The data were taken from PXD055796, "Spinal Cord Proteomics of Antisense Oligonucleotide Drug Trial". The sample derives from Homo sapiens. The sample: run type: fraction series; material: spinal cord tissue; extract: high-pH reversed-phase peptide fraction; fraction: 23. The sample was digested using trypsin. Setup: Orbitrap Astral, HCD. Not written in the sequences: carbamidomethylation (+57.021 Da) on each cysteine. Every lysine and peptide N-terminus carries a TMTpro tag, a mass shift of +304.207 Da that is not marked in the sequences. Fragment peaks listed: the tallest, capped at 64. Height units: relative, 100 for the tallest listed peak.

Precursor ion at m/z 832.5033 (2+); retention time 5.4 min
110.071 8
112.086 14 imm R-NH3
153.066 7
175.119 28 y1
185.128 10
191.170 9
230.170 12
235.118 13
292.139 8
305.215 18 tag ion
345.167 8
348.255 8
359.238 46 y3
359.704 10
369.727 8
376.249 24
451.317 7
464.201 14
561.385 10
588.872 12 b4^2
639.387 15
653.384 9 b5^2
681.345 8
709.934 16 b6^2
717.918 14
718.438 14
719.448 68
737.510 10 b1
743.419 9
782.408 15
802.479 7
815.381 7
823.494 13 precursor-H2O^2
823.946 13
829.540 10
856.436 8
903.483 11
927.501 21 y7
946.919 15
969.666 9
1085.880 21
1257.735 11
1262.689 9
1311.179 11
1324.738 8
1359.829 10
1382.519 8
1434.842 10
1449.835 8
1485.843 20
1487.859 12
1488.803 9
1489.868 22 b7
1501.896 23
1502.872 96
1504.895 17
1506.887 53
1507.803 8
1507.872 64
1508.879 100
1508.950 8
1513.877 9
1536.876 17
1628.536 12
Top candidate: KYLYEIAR
Probability: 0.90
Alternatives: none found
Modifications: only the fixed ones
Calculated monoisotopic mass: 1662.9954 Da
Error: -2.0 ppm
Cleavages seen: 5 of 7
Neutral mass: 1662.992 Da
Residues the ladder does not order: Y2-Y4